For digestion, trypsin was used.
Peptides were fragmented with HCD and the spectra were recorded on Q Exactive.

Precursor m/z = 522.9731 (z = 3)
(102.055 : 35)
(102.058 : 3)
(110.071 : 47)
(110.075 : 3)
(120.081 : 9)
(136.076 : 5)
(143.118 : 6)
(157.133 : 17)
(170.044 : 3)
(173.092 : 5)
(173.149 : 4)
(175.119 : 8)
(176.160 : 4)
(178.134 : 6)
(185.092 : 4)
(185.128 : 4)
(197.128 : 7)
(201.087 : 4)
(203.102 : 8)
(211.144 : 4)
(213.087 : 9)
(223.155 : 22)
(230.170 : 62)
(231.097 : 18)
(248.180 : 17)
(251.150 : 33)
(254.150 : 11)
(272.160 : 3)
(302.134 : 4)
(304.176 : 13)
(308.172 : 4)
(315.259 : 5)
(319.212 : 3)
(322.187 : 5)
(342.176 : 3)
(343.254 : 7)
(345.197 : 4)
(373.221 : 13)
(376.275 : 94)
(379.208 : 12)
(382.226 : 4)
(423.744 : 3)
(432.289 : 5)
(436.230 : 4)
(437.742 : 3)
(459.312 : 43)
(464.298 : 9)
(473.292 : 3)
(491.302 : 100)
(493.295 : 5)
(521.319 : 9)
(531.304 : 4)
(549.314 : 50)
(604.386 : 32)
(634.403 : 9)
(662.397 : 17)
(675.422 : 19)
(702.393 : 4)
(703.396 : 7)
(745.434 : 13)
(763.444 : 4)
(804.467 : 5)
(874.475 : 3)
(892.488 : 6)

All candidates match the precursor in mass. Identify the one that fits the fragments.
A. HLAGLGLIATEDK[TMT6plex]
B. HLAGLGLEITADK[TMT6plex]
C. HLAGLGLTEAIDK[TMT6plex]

The answer is C. b and y ions matched in the spectrum: 7 for A, 7 for B and 13 for C.

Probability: 99%
Explained peaks:
376.275	y1
491.302	y2
604.386	y3
675.422	y4
804.467	y5
251.150	b2
322.187	b3
379.208	b4
549.314	b6
662.397	b7
763.444	b8
382.226	b8++
892.488	b9
473.292	y2-H2O
304.176	b3-H2O
531.304	b6-H2O
745.434	b8-H2O
373.221	b8-H2O++
874.475	b9-H2O
437.742	b9-H2O++
223.155	a2
521.319	a6
634.403	a7
157.133	internal LA-CO
173.092	internal EA-CO
185.128	internal LA
201.087	internal EA
203.102	internal TE-CO
213.087	internal TE-H2O
231.097	internal TE
254.150	internal GLT-H2O
272.160	internal GLT
302.134	internal TEA
102.055	immonium E
110.071	immonium H
230.170	intact tag